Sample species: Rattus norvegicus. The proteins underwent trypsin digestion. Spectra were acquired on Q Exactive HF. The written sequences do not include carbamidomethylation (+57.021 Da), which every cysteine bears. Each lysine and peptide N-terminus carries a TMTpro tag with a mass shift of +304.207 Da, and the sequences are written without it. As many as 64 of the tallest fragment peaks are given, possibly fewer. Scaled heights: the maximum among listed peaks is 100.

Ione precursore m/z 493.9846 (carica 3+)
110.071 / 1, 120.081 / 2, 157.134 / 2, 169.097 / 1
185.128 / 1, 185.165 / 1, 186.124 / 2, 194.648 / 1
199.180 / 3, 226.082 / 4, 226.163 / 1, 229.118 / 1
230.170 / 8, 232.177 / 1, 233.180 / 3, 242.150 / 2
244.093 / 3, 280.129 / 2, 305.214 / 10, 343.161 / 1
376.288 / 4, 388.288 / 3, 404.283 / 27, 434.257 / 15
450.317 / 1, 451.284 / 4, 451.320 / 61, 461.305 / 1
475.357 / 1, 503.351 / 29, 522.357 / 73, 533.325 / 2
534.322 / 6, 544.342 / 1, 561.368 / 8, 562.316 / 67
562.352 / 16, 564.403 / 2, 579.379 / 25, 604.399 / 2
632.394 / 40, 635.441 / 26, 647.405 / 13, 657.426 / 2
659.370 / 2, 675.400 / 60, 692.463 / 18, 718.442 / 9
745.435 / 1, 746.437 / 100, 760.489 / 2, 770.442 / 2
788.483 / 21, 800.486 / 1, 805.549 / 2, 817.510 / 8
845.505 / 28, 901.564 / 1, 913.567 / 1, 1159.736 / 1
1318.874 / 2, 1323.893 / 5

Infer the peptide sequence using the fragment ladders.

With m/z 493.9846 and charge 3+, the precursor has a neutral mass of 1478.932 Da.

Stepping through the y ions from the C-terminus, beginning from water plus a proton (19.018):
y1 451.320: +432.302 = K(+304.21)
y2 579.379: +128.059 = Q
y3 692.463: +113.084 = L/I
y4 805.549: +113.086 = L/I
Gap between the last y ion and the whole peptide (MH+): 674.39 = a gap, not read here

b series | from N-terminus | start H+ (1.007):
b1 434.257: +433.250 = E with the terminal +304.21
b2 562.316: +128.059 = Q
b3 675.400: +113.084 = L/I
b4 788.483: +113.083 = L/I
b5 901.564: +113.081 = L/I
How far from the last b ion to MH+ minus water? 560.36 = a mass that would fit K(+304.21) + Q

The spectrum matches EQILLQK, whose calculated mass is 1478.932 Da. Telling L from I takes more than these masses.

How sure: high, 99%
Ions assigned: [(562.316, "b2"), (451.320, "y1"), (675.400, "b3"), (579.379, "y2"), (788.483, "b4"), (692.463, "y3"), (562.352, "y2-NH3"), (434.257, "b1"), (647.405, "a3"), (305.214, "whole tag"), (561.368, "y2-H2O"), (534.322, "a2"), (805.549, "y4"), (760.489, "a4"), (242.150, "int(QI)"), (226.163, "y1++"), (901.564, "b5")]